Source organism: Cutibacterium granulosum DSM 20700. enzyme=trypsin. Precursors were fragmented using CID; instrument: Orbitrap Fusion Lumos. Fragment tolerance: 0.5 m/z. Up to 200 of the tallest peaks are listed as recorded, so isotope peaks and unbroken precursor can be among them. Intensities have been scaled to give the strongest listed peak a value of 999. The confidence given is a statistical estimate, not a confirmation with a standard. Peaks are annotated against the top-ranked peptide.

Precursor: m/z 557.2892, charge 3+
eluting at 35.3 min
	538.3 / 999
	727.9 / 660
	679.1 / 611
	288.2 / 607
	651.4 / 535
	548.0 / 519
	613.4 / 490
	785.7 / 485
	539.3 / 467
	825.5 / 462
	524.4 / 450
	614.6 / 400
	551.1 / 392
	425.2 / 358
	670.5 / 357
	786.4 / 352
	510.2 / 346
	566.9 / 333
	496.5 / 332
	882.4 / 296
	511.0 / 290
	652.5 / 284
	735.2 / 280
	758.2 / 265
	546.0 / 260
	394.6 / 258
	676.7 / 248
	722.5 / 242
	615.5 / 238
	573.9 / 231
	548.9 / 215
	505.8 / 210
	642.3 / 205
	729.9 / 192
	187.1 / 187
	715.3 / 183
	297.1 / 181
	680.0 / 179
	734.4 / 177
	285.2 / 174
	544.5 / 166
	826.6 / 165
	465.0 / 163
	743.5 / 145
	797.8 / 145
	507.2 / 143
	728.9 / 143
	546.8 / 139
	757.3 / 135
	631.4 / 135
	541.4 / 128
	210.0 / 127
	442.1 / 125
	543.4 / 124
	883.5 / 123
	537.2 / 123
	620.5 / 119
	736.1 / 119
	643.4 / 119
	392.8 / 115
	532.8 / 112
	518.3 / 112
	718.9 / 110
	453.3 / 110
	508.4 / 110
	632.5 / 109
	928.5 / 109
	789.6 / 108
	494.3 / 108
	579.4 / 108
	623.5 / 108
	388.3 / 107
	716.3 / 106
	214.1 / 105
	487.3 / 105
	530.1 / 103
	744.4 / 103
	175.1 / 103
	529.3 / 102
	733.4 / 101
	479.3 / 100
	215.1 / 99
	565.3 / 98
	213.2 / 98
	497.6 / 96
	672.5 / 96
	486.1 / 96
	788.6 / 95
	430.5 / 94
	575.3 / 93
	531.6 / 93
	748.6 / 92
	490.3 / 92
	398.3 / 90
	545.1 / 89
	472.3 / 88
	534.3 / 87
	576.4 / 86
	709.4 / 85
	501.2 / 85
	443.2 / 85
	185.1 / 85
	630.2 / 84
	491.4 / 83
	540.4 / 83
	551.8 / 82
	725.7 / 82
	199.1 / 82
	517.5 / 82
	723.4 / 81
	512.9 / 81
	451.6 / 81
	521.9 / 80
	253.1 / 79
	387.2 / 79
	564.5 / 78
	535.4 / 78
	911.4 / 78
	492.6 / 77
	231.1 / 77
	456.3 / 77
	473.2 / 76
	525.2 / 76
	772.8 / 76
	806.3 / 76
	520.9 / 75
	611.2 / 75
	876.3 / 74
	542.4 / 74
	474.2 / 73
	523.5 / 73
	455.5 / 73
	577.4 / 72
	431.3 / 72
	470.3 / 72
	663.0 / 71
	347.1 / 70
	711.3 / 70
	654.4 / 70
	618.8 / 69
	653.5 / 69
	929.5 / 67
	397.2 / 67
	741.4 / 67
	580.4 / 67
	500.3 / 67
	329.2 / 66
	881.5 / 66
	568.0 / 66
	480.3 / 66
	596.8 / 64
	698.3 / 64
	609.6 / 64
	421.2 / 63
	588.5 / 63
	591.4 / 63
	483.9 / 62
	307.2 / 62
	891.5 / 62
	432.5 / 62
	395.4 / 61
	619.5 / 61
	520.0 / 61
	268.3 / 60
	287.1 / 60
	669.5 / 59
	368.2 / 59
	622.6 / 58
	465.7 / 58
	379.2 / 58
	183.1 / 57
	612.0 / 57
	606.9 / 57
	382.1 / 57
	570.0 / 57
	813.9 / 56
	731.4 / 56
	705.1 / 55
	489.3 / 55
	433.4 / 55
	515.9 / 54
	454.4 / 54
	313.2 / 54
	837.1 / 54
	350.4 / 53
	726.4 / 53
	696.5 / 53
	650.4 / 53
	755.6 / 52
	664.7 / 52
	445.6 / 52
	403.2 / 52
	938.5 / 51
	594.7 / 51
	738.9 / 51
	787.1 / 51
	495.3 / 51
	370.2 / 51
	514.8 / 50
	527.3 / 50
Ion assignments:
ion	m/z
y1	175.1
y3	425.2
y4	538.3
y5	651.4
y6	788.6
y14 2+	785.7
y14 3+	524.4
b3	214.1
b4	313.2
b6	579.4
b7	650.4
b9	882.4
b10 2+	510.2
b11 2+	566.9
b12 2+	623.5
b14 2+ or y13-H2O 2+	748.6
y4 isotope	539.3
y5 isotope	652.5
b9 isotope	883.5
Peptide call: VGGVEHATMHLLYSR
Match probability: 99%
Modified residues: none
Theoretical neutral mass: 1668.8406 Da
Precursor error: +3.1 ppm
Explained intensity: 20%
Bonds covered: 10 of 14
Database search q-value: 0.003
Protein: Leucine--tRNA ligase (leuS, U1EW46)
Protein positions: 545-559
Protein's organism: Cutibacterium granulosum